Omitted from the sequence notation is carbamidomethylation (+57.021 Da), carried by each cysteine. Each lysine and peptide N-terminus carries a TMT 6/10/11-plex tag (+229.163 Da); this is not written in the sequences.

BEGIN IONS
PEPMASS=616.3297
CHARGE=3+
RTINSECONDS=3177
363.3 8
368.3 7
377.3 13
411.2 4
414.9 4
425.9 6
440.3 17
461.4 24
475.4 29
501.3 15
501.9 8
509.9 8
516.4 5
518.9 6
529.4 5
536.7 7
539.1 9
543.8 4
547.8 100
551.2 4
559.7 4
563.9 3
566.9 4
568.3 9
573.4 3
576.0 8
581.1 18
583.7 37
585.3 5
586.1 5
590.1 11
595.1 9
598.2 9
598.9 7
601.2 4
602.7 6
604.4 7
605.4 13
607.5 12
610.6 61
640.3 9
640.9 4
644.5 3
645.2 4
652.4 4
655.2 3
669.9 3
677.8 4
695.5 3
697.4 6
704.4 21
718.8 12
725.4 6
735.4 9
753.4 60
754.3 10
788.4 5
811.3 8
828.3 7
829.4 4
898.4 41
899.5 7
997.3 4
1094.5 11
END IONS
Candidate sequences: {"WLSHPVSNEQPAPR": 0.99}
Share of listed intensity explained: 61%
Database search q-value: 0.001
Neutral mass: 1845.967 Da
Peak assignments: b4++ = 377.3, y4+ = 440.3, b6++ = 475.4, a2+ = 501.3, b7-H2O++ = 509.9, b7++ = 518.9, b2+ = 529.4, y10++ = 547.8, y5+ = 568.3, b8++ = 576.0, prec-H2O+++ = 610.6, b9++ = 640.3, y6+ = 697.4, b10++ = 704.4, a4+ = 725.4, b4-H2O+ = 735.4, b4+ = 753.4, b4+ iso1 = 754.3, b12++ = 788.4, y7+ = 811.3, y8+ = 898.4, y8+ iso1 = 899.5, y10+ = 1094.5

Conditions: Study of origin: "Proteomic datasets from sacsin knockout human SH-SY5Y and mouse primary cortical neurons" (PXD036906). Species of origin: Mus musculus. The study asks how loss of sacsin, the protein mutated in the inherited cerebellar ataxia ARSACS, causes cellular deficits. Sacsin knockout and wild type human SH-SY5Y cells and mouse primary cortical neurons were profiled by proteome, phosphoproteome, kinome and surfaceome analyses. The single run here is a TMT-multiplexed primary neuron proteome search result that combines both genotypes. Peptides were generated by digestion with trypsin. Precursor fragmentation: CID. Fragments were measured at unit resolution, so match them within 0.5 m/z.